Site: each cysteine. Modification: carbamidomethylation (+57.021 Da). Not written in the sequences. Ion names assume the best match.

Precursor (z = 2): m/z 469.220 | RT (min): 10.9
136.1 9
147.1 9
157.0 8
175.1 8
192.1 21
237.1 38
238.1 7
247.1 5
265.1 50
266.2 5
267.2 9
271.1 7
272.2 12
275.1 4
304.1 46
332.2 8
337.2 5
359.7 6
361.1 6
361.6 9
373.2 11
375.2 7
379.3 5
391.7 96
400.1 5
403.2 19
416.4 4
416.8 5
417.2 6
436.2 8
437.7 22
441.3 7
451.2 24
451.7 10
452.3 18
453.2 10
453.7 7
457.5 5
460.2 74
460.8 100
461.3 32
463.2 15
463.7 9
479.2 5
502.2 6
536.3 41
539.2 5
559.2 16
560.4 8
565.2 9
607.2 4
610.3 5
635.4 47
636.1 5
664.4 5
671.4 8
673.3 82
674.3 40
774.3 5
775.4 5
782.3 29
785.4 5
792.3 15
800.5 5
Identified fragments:
  673.3 y6
  460.2 precursor-H2O++
  265.1 b2
  674.3 y6 iso1
  237.1 a2
  559.2 y5
  272.2 y2
  373.2 y3
  565.2 b5
  436.2 b4
  175.1 y1
  157.0 y1-H2O
  560.4 y5 iso1
  361.1 b3-H2O
  502.2 y4
  337.2 y6++
  774.3 y7
  247.1 b2-H2O
Possible sequences:
1. YTNGETPR (high)
PTMs: none
Formula: C39H60N12O15
Explained intensity: 35%
Cleavages seen: 7 of 7
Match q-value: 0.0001
Organism: Prymnesium parvum
Measured neutral mass: 936.425 Da
Residues the ladder does not order: none

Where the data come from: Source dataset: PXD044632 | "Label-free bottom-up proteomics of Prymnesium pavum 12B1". Organism of origin: Prymnesium parvum. Digested with trypsin. MS/MS on Orbitrap Fusion, fragmentation by CID. The fragment scans are low resolution (about ±0.5 m/z).